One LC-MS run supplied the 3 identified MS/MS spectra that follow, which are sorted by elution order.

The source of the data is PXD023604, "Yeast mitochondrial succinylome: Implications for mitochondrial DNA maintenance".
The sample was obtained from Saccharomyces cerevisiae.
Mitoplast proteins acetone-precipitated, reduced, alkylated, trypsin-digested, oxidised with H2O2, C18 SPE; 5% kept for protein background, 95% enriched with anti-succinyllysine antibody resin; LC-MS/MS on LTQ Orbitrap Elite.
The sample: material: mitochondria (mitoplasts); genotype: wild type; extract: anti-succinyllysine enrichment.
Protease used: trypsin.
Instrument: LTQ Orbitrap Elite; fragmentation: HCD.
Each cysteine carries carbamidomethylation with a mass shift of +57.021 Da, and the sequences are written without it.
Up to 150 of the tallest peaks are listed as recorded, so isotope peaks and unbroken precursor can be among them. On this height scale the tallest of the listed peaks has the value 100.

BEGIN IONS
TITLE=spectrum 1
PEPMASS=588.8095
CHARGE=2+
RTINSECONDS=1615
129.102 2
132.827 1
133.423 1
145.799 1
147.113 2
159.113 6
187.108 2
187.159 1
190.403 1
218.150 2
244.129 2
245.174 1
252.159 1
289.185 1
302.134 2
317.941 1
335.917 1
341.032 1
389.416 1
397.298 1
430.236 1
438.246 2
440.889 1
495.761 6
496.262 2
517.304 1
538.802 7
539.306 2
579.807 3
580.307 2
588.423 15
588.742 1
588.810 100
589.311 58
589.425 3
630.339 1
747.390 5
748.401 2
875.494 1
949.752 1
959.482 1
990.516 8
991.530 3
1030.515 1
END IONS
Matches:
1. SVDKTEK[+100.0160]AAK 99%
Explained intensity: 83%
Backbone bonds with an ion: 7 of 9
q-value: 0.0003
Taxon: Saccharomyces cerevisiae
Stretches of unproven order: S1-V2, T5-E6
Matched peaks: prec++ at 588.810, prec++ isotope at 589.311, y8 at 990.516, y8++ at 495.761, a2 at 159.113, y6 at 747.390, prec-H2O++ at 579.807, b2 at 187.108, prec-H2O++ isotope at 580.307, y7++ at 438.246, y2 at 218.150, internal DK at 244.129, y8++ isotope at 496.262, b3 at 302.134, y1-H2O at 129.102, y1 at 147.113, b8 at 959.482, y7 at 875.494, b9 at 1030.515, b4 at 430.236, y4 at 517.304, y3 at 289.185

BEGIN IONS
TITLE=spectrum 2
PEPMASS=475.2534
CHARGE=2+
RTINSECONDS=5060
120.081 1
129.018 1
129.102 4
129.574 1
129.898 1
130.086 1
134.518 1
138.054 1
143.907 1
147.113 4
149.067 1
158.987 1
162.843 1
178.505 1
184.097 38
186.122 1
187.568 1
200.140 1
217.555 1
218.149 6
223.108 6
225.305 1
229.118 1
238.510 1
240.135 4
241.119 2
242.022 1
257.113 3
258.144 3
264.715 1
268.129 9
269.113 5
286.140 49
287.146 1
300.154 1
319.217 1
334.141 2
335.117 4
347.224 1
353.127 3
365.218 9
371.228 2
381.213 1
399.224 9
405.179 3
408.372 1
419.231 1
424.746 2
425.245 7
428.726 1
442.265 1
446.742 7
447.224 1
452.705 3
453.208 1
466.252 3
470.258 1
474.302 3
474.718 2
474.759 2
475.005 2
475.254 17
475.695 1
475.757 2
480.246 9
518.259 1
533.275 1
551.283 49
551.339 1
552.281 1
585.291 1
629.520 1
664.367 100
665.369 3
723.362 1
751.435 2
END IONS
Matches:
1. GK[+100.0160]IADFAK 99%
Explained intensity: 74%
Backbone bonds with an ion: 7 of 7
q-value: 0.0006
Taxon: Saccharomyces cerevisiae
Stretches of unproven order: none
Matched peaks: y6 at 664.367, b2 at 286.140, y5 at 551.283, prec++ at 475.254, y4 at 480.246, y3 at 365.218, b3 at 399.224, b2-H2O at 268.129, y7++ at 446.742, y2 at 218.149, b2-NH3 at 269.113, y1 at 147.113, y1-H2O at 129.102, internal ADFA at 405.179, prec-H2O++ at 466.252, a2 at 258.144, y6 isotope at 665.369, internal ADF at 334.141, prec++ isotope at 475.757, a3 at 371.228, y5 isotope at 552.281, b4 at 470.258, internal IADF at 447.224, y1-NH3 at 130.086, internal IAD at 300.154, b3-H2O at 381.213, b5 at 585.291, immonium F at 120.081, b2 isotope at 287.146, y5-H2O at 533.275, a4 at 442.265, y2-H2O at 200.140

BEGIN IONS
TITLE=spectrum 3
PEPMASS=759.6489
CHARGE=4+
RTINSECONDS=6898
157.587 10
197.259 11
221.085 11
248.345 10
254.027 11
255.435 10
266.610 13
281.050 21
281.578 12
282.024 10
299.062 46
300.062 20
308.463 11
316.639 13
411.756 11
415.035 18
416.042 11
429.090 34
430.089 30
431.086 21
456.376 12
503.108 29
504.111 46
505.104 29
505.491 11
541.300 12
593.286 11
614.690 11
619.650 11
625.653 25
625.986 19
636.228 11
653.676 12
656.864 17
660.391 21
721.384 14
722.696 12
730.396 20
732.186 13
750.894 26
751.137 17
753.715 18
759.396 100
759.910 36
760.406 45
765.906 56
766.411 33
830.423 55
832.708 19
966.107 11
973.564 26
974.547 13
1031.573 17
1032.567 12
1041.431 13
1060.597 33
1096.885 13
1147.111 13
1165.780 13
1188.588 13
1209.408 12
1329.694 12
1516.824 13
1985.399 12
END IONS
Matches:
1. LRK[+100.0160]PIHADPPSFAEQSTSAEILETGIK 90%
Explained intensity: 27%
Backbone bonds with an ion: 9 of 26
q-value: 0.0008
Taxon: Saccharomyces cerevisiae
Stretches of unproven order: L1-D8, P9-S11, Q15-S16, A19-I21, L22-K27
Matched peaks: b13++ at 765.906, b14++ at 830.423, b13++ isotope at 766.411, y10 at 1060.597, y9 at 973.564, b16+++ at 625.653, y6 at 660.391, b12++ at 730.396, b16+++ isotope at 625.986, b8 at 1031.573, b11++ at 656.864, b12-H2O++ at 721.384, b21++ at 1188.588